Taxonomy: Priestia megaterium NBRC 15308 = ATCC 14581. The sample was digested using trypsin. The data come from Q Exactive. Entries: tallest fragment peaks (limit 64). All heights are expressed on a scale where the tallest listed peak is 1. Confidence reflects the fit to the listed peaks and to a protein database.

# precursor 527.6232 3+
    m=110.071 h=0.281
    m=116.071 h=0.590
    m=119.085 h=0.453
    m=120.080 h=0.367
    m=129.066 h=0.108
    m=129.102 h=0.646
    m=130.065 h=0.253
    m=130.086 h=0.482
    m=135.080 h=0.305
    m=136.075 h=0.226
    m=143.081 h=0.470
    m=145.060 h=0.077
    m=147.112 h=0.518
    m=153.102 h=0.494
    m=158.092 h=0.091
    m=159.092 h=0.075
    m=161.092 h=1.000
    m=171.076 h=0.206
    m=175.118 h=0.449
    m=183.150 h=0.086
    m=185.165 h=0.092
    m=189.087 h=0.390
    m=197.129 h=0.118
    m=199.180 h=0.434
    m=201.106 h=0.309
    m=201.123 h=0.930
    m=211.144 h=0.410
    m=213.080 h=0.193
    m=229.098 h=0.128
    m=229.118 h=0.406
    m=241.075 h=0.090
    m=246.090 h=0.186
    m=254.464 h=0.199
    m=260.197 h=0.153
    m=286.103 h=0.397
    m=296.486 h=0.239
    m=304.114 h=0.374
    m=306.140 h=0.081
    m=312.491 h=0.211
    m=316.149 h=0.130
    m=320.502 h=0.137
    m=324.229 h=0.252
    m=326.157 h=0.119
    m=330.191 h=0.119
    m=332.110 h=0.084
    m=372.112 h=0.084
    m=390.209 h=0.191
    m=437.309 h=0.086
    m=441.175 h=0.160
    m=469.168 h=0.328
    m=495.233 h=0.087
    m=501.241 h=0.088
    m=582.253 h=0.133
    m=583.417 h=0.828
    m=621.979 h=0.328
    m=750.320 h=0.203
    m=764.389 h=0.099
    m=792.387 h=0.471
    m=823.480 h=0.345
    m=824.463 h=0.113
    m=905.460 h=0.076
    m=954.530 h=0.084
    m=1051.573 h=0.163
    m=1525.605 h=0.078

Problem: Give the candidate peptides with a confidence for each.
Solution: TSDIIPMCHPLLLK
Probability correct: 99%
Next best: n/a

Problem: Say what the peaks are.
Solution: 110.07 Imm-H, 129.10 y1-H2O+, 130.09 y1-NH3+, 147.11 y1+, 161.09 a2+, 171.08 b2-H2O+, 189.09 b2+, 260.20 y2+, 286.10 b3-H2O+, 304.11 b3+, 316.15 int(SDI), 324.23 int(IIP), 332.11 int(PMC), 372.11 int(MCH), 437.31 int(PLLL), 469.17 int(PMCH), 583.42 y5+, 823.48 y7+, 954.53 y8+, 1051.57 y9+

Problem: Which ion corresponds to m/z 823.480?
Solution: Peak at m/z 823.480, assigned y7+: the last 7 residues (CHPLLLK), charge 1+.

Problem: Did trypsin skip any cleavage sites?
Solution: Missed cleavages: none.

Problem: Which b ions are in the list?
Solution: b2 and b3.